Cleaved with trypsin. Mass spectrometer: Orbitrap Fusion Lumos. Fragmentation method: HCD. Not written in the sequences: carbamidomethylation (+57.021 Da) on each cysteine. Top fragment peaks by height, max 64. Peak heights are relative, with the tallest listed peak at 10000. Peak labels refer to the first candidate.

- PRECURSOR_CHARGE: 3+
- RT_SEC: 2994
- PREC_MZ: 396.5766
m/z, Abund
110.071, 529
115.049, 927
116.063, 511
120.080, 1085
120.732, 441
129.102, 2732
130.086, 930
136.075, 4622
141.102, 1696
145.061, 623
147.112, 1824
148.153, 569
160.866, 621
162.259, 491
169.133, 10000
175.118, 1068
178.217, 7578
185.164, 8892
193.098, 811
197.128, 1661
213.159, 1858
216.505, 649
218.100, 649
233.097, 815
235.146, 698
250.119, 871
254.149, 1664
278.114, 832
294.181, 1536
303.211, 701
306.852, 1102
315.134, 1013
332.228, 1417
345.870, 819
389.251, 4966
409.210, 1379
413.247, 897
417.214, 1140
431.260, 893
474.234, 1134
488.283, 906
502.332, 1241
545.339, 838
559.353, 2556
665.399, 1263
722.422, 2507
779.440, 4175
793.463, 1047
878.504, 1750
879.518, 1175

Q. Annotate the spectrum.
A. 147.112 is y(1); 389.251 is y(2); 502.332 is y(3); 559.353 is y(4); 722.422 is y(5); 779.440 is y(6); 878.504 is y(7); 488.283 is y(8)²⁺; 213.159 is b(2); 129.102 is y(1)-H2O; 130.086 is y(1)-NH3; 185.164 is a(2); 169.133 is internal VP-CO; 197.128 is internal VP; 254.149 is internal PVG; 278.114 is internal GYG; 413.247 is internal GIK[GG]; 417.214 is internal PVGY; 474.234 is internal PVGYG; 136.075 is imm Y

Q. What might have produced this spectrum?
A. LVPVGYGIK[GG]K
Confidence: very high
Other contenders: none